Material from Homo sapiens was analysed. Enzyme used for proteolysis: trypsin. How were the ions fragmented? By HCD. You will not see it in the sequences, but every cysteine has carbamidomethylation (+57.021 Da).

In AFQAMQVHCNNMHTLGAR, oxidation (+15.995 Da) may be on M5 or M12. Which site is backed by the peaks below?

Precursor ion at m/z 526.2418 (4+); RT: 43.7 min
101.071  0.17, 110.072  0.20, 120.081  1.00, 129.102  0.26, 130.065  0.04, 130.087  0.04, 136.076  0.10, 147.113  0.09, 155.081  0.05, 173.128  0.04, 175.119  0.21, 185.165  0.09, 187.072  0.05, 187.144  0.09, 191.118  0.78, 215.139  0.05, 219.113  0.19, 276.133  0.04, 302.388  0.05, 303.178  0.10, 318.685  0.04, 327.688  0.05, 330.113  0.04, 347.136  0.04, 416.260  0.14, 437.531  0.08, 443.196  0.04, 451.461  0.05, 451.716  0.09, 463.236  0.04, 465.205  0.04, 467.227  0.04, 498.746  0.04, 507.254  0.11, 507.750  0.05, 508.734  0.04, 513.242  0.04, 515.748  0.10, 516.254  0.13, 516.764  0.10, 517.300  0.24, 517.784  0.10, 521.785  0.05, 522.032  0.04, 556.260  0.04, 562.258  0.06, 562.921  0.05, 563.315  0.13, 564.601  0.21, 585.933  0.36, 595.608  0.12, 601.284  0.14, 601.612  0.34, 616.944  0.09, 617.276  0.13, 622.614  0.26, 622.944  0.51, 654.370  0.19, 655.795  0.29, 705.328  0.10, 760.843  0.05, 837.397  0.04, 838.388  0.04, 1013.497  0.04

The modification sits at M5, so the peptide is AFQAM[+15.9949]QVHCNNMHTLGAR. Compatible with y9++ at 507.254, y11++ at 655.795 and y12++ at 705.328: M5. Not compatible: M12.

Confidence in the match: high
Annotation:
120.08 → imm(F)
191.12 → a2
585.93 → y15+++
655.80 → y11++
517.30 → y5
175.12 → y1
110.07 → imm(H)
654.37 → y6
219.11 → b2
101.07 → imm(Q)
416.26 → y4
507.25 → y9++
705.33 → y12++
303.18 → y3
187.14 → int(TL-CO)
437.53 → y11+++
562.26 → y14+++
215.14 → int(TL)
760.84 → y13-NH3++
327.69 → y6++
347.14 → int(QAM[+15.9949])
498.75 → y9-NH3++
318.69 → y6-H2O++
513.24 → y13+++
1013.50 → y9
276.13 → int(FQ)